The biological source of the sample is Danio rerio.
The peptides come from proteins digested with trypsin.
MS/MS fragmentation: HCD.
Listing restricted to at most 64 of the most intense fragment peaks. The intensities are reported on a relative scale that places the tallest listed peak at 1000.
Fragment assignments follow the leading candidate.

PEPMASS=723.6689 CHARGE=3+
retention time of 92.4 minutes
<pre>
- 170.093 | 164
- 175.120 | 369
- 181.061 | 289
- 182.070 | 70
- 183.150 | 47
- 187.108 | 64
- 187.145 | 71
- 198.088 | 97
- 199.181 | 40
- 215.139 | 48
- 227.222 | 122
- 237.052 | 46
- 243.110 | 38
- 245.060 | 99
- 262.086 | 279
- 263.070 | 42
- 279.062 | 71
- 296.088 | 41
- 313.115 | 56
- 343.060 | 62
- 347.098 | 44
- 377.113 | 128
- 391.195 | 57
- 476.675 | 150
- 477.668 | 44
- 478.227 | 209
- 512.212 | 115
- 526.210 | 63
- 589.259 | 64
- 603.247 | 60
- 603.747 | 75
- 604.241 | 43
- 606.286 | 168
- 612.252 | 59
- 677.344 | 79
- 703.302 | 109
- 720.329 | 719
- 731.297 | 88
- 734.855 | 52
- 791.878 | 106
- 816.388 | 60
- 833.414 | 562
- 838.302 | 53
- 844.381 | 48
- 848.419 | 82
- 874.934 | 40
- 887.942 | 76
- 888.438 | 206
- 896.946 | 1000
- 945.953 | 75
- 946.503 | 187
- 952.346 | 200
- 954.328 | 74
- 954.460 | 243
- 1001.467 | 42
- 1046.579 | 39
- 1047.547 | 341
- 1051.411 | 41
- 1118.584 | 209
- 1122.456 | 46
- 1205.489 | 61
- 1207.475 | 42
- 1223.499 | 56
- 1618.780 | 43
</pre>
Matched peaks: 175.120 (y1); 187.145 (internal TL-CO); 198.088 (b2-CH4SO); 215.139 (internal TL); 243.110 (internal NQ); 245.060 (b2-NH3); 262.086 (b2); 263.070 (internal M(+15.99)D); 313.115 (b3-CH4SO); 377.113 (b3); 391.195 (y3); 478.227 (y4); 589.259 (y5-NH3); 606.286 (y5); 703.302 (y6-NH3); 720.329 (y6); 734.855 (y13²⁺); 791.878 (y14²⁺); 816.388 (y7-NH3); 833.414 (y7); 838.302 (b7); 848.419 (y15²⁺); 887.942 (y16-H2O²⁺); 888.438 (y16-NH3²⁺); 896.946 (y16²⁺); 945.953 (y17-NH3²⁺); 946.503 (y8); 952.346 (b8); 954.460 (y17²⁺); 1047.547 (y9); 1051.411 (b9); 1118.584 (y10); 1122.456 (b10); 1205.489 (b11-H2O); 1223.499 (b11)
First choice: NM(+15.99)DPLNDNVATLLNQSTDR + a sodium ion in place of a proton (+21.982 Da) (site open) 0.90
Observed mass: 2167.985 Da